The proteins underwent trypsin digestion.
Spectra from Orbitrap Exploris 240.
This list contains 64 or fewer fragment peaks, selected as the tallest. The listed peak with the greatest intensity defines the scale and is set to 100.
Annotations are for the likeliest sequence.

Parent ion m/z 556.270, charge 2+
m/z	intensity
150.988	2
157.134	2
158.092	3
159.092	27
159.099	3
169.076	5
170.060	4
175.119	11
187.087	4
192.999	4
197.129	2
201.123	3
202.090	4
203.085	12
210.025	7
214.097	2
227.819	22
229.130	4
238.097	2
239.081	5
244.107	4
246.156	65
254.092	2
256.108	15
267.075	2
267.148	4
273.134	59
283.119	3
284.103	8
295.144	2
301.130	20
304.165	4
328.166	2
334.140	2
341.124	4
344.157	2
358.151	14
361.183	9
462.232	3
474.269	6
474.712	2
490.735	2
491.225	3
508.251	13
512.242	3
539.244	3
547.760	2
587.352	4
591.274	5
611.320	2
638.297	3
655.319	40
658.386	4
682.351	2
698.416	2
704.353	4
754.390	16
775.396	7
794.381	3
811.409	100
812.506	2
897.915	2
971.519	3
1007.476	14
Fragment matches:
175.12 y1
246.16 y2
361.18 y3
508.25 y4
655.32 y5
328.17 y5++
754.39 y6
811.41 y7
301.13 b2
358.15 b3
158.09 y1-NH3
229.13 y2-NH3
344.16 y3-NH3
491.23 y4-NH3
638.30 y5-NH3
794.38 y7-NH3
490.74 y8-NH3++
283.12 b2-H2O
284.10 b2-NH3
341.12 b3-NH3
273.13 a2
547.76 p-NH3++
244.11 internal WG
267.15 internal FF-CO
295.14 internal FF
304.17 internal GVF
334.14 internal FDA
159.09 imm W
Top hit: NWGVFFDAR, 99%
Matched intensity: 72%; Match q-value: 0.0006; Neutral mass: 1110.525 Da